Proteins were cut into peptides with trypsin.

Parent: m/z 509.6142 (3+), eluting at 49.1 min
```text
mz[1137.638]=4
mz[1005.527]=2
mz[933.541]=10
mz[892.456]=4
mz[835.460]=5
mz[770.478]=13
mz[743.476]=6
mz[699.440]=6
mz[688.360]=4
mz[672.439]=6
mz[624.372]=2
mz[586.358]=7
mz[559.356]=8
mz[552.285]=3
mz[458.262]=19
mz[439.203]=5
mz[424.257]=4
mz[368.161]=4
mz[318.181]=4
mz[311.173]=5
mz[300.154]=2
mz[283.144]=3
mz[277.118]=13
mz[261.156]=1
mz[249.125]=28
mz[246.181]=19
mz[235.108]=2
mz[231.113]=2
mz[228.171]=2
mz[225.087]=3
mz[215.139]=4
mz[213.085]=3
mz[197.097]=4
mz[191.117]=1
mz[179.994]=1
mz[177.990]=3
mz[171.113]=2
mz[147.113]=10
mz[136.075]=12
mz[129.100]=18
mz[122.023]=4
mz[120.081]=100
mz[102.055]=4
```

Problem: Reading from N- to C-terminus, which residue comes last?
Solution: Lysine, i.e. K.

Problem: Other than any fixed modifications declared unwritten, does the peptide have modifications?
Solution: Negative.

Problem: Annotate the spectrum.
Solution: 120.081 (immonium F), 249.125 (a2), 246.181 (y2), 458.262 (y4), 277.118 (b2), 770.478 (y7), 136.075 (immonium Y), 147.113 (y1), 933.541 (y8), 586.358 (y5), 699.440 (y6), 368.161 (internal GFY), 1137.638 (y10), 102.055 (immonium E), 318.181 (internal LGF), 213.085 (internal PD), 228.171 (y2-H2O), 171.113 (internal LG), 300.154 (internal ELG), 235.108 (internal YA)

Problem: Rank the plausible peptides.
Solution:
- FELGFYALKPDVK (confidence 99%)

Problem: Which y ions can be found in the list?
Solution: y1, y2, y4, y5, y6, y7, y8 and y10.

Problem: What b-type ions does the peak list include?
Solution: b2.

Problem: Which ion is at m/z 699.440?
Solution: At m/z 699.440 the ion is y6, which denotes the last 6 residues (LKPDVK), charge 1+.

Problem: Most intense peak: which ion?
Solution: That's immonium F at m/z 120.081, in other words the immonium ion of phenylalanine.